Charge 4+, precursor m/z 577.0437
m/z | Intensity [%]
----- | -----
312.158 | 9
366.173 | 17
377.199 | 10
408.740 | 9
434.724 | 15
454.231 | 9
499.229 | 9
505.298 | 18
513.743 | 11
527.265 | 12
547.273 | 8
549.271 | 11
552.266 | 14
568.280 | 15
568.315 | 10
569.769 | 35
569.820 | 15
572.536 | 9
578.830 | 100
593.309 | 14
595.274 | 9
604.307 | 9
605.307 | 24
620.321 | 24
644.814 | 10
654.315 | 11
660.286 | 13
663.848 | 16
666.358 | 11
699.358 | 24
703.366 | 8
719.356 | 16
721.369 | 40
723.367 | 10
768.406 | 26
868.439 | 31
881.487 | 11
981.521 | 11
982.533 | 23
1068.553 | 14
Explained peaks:
377.199 y3 +TEK
505.298 y4 +K
620.321 y5 +D
721.369 y6 +T
868.439 y7 +F
434.724 y7 2+
981.521 y8 +L
1068.553 y9 +S
366.173 b3 +IDH
569.769 b10 2+
719.356 b13 2+ +VSL
703.366 y6-H2O
604.307 y11-NH3 2+
654.315 b12-NH3 2+
572.536 precursor-H2O 4+
Best hit: IDHIKEDETGVSLFTDKTEK (fairly high)
Chemical formula: C100H161N25O37; Precursor error: -1.2 ppm; Cleavages seen: 9 of 19; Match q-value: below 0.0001

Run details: This sample is of Flavobacterium sp. F52 origin. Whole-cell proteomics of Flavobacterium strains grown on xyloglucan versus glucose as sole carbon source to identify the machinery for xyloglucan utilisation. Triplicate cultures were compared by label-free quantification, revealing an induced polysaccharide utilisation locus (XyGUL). Experimental condition: strain: DSM2064 (UW101); material: whole cells; medium: minimal A medium with glucose. Protein digestion was performed with trypsin. The spectra were recorded on Orbitrap Fusion.